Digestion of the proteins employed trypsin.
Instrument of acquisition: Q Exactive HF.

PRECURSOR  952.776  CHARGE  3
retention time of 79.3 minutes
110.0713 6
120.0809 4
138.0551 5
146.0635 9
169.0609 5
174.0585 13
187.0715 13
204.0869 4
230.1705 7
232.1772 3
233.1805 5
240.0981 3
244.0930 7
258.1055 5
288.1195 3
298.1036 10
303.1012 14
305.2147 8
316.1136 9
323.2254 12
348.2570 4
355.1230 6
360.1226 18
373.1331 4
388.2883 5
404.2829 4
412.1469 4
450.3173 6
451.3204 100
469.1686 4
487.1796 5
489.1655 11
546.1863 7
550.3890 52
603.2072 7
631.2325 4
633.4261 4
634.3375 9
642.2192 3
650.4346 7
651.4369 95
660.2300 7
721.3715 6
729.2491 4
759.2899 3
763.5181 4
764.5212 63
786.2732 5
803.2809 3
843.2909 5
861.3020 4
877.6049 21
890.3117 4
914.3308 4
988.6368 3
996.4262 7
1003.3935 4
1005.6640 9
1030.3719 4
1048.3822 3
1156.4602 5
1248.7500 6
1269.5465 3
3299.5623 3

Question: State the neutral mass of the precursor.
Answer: Subtract 1.00728 from the m/z and multiply the result by 3: 2855.306 Da.

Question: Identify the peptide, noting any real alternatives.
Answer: [+42.0106]-MEGEGGGSGGAGTSGDSGDGGEQLLTVK[+304.2071] [0.99]

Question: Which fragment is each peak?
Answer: y1 = 451.3204 | y2 = 550.3890 | y3 = 651.4369 | y4 = 764.5212 | y5 = 877.6049 | y6 = 1005.6640 | y9 = 1248.7500 | b1 = 174.0585 | b2 = 303.1012 | b3 = 360.1226 | b4 = 489.1655 | b5 = 546.1863 | b6 = 603.2072 | b7 = 660.2300 | b10 = 861.3020 | y3-H2O = 633.4261 | y6-NH3 = 988.6368 | b7-H2O = 642.2192 | b8-H2O = 729.2491 | b9-H2O = 786.2732 | b10-H2O = 843.2909 | b11-H2O = 914.3308 | a1 = 146.0635 | int. EG-H2O = 169.0609 | int. EG = 187.0715 | int. GEG = 244.0930 | int. EGE-H2O = 298.1036 | int. EGE = 316.1136 | int. EGEG = 373.1331 | tag ion = 305.2147

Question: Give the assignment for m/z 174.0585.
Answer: m/z 174.0585 is b1: the first residue (M), charge 1+.

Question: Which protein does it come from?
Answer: Ribosomal protein S6 kinase (Rps6ka5, D3ZY17), residues 1 to 28.

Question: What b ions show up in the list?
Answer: b1, b2, b3, b4, b5, b6, b7 and b10.